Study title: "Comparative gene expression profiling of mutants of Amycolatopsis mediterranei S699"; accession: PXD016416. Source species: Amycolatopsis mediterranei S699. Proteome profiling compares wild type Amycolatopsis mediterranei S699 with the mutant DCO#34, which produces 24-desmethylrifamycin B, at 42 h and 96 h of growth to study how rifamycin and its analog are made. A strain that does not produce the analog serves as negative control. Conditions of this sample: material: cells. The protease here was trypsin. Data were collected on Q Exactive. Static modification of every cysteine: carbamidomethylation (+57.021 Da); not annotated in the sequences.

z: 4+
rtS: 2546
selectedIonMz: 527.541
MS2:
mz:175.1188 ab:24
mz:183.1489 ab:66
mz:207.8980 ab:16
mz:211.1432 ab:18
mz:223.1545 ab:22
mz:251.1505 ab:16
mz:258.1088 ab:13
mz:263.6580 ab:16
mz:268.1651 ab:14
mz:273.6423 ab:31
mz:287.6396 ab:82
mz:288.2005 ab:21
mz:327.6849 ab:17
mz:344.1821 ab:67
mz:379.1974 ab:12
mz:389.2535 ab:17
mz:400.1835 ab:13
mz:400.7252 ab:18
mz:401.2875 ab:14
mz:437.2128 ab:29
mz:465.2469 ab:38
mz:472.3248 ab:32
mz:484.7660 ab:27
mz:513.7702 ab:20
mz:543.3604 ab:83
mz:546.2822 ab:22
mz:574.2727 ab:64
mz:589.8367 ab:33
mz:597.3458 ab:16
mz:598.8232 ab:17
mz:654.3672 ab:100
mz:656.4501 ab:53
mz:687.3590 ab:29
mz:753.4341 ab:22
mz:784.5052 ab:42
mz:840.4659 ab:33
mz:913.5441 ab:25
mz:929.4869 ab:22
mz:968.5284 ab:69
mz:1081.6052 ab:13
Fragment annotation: y1 +R at 175.1188, y2 +I at 288.2005, y3 +T at 389.2535, y4^2 +H at 263.6580, y5 +A at 597.3458, y6 +G at 654.3672, y6^2 at 327.6849, y7 +V at 753.4341, y8 +S at 840.4659, y10 +GA at 968.5284, y10^2 at 484.7660, y11 +I at 1081.6052, y12^2 +P at 589.8367, b2 +HI at 251.1505, b4 +DA at 437.2128, b5 +H at 574.2727, b5^2 at 287.6396, b6 +L at 687.3590, b6^2 at 344.1821, b7^2 +L at 400.7252, b8 +E at 929.4869, b8^2 at 465.2469, b9^2 +P at 513.7702, b11^2 +IG at 598.8232, a2 at 223.1545, int(PI-CO) at 183.1489, int(PI) at 211.1432, int(PIG) at 268.1651
Sequence: HIDAHLLEPIGASVGAHTIR
Est. probability: 0.99
Runners-up: none in contention
PTMs: none | Elemental formula: C93H151N29O27 | Calculated mass: 2106.1334 Da | Bond coverage: 17 of 19 | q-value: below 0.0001 | Species: Amycolatopsis mediterranei | Residues the ladder does not order: H1-I2, D3-A4
Further peaks fit a co-eluting peptide: AAEQLAAILR (2+), giving b4 at 400.1835, y3 at 401.2875, y4 at 472.3248, y5 at 543.3604, y7 at 784.5052, y8 at 913.5441